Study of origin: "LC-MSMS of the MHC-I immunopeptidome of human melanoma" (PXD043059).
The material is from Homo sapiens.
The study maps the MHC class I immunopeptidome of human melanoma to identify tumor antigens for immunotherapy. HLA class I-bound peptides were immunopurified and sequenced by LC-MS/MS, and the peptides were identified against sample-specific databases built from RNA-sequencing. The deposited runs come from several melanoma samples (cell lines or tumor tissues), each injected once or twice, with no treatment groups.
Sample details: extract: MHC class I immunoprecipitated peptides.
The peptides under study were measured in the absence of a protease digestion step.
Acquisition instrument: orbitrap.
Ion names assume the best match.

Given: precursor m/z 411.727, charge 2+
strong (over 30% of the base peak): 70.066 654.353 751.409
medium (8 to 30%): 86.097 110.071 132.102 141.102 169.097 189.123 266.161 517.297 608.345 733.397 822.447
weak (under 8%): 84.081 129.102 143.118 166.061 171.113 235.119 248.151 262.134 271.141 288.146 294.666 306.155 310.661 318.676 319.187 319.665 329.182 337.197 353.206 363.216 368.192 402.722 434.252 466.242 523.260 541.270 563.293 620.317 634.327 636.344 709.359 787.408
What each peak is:
ion	m/z
y6	654.35
y7	751.41
immonium P	70.07
immonium L/I	86.10
a2	141.10
precursor	822.45
y5	517.30
y1	132.10
y2	189.12
HK internal	266.16
b2	169.10
immonium H	110.07
y7-H2O	733.40
PH internal	235.12
HKAE internal	466.24
precursor-H2O^2	402.72
HKA internal	337.20
b3-H2O	288.15
b3	306.16
PHKAE internal	563.29
y6-H2O^2	318.68
y6-H2O	636.34
immonium K-NH3	84.08
b4	434.25
PHKAEG internal	620.32
PHK internal	363.22
y2-H2O	171.11
KAE internal	329.18
b6	634.33
Proposed peptides:
1) APHKAEGL [99%]
Mods: none | Monoisotopic mass: 821.4396 Da | Matched intensity: 87% | Bond coverage: 6 of 7 | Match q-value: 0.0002 | Species: Homo sapiens | Precursor neutral mass: 821.439 Da | Residues whose order the peaks leave open: A5-E6